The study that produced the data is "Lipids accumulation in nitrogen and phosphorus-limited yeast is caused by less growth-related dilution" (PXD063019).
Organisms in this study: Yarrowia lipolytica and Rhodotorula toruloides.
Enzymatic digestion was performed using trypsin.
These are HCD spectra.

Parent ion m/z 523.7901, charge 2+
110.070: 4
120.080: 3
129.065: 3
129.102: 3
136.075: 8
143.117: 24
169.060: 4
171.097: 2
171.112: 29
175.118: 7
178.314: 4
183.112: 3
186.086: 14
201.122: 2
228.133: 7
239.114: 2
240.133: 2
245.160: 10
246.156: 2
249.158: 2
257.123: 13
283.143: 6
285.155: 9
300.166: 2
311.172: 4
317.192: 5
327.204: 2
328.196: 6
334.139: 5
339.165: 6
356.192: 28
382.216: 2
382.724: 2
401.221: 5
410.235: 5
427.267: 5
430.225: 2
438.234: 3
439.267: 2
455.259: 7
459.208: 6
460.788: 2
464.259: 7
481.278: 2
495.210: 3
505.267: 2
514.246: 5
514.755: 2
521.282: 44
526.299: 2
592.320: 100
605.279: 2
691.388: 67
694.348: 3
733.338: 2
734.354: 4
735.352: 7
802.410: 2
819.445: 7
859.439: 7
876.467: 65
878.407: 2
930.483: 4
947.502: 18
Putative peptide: VAGQVAGFAAR
Confidence: high, 99%
Chemical formula: C46H75N15O13 | Precursor mass error: -1.2 ppm | Share of listed intensity explained: 80% | Bond coverage: 10 of 10 | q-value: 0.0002 | Measured neutral mass: 1045.566 Da
Ions assigned: 120.080 -> imm F, 129.065 -> int(AG), 143.117 -> a2, 171.112 -> b2, 175.118 -> y1, 186.086 -> int(GQ), 228.133 -> b3, 246.156 -> y2, 257.123 -> int(AGQ), 285.155 -> int(GQV), 300.166 -> y3-NH3, 317.192 -> y3, 328.196 -> a4, 339.165 -> b4-NH3, 356.192 -> b4, 427.267 -> a5, 430.225 -> y9-NH3++, 438.234 -> b5-NH3, 455.259 -> b5, 464.259 -> y4, 521.282 -> y5, 526.299 -> b6, 592.320 -> y6, 691.388 -> y7, 802.410 -> y8-NH3, 819.445 -> y8, 859.439 -> y9-NH3, 876.467 -> y9, 930.483 -> y10-NH3, 947.502 -> y10